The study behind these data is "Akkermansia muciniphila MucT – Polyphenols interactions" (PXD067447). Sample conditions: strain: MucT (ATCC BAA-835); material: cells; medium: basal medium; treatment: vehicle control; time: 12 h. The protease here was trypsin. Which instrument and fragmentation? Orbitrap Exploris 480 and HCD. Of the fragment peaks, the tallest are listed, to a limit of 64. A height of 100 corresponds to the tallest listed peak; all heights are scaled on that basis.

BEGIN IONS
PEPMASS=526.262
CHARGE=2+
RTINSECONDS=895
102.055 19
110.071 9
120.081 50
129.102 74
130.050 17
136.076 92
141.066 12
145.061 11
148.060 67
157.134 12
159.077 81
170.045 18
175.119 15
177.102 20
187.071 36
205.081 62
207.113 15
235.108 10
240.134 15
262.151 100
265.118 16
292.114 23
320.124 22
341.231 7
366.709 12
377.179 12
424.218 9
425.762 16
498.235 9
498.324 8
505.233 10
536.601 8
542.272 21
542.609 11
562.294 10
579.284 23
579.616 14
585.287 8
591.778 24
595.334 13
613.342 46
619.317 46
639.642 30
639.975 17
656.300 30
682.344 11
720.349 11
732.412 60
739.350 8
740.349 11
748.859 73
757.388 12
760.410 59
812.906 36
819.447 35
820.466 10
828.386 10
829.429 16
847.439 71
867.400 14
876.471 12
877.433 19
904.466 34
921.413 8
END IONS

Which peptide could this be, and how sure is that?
{"ALRNASFSGE": 0.99}

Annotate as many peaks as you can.
102.055 imm(E), 120.081 imm(F), 130.050 y1-18, 148.060 y1, 157.134 a2, 187.071 y2-18, 205.081 y2, 292.114 y3, 341.231 b3, 424.218 b8^2, 595.334 b6-18, 613.342 b6, 732.412 a7, 760.410 b7, 819.447 a8, 829.429 b8-18, 847.439 b8, 867.400 y8, 876.471 a9, 904.466 b9

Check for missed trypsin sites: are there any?
The enzyme failed to cut after R3, giving a count of 1.

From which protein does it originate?
Uncharacterized protein (Amuc_0715, B2UQ17), residues 204 to 213.

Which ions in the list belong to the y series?
y1, y2, y3 and y8.

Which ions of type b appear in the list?
b3, b6, b7, b8 and b9.